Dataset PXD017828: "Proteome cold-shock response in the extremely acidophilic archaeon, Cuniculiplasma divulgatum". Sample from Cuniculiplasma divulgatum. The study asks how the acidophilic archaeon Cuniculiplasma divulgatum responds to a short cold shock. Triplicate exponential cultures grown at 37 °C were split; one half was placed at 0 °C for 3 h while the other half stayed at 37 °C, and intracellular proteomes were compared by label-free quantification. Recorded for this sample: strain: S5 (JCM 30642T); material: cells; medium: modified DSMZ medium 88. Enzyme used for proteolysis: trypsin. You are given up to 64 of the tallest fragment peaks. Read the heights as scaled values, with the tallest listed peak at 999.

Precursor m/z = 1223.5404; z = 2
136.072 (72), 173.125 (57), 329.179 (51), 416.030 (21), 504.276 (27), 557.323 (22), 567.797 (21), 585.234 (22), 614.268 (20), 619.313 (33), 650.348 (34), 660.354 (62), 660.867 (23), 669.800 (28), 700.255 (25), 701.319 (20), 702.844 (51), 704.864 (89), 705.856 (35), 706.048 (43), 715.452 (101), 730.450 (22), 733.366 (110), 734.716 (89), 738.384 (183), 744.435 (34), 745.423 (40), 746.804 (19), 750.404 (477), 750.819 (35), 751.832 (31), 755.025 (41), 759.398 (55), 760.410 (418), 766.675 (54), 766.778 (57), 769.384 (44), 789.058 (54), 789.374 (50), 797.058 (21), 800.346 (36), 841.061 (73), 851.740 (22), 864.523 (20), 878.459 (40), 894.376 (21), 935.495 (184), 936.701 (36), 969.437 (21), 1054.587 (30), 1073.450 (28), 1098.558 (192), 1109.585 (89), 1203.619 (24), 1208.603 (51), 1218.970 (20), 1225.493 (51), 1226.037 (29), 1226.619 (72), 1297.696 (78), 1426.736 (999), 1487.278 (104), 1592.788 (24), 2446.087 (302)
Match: SISGSNIGGIEETQEMLDYC[Carbamidomethyl]DK
Certainty: low, 60%
Measured neutral mass: 2445.066 Da
Peaks accounted for: a2 = 173.125, y4 = 585.234, y5 = 700.255, y15++ = 894.376, prec = 2446.087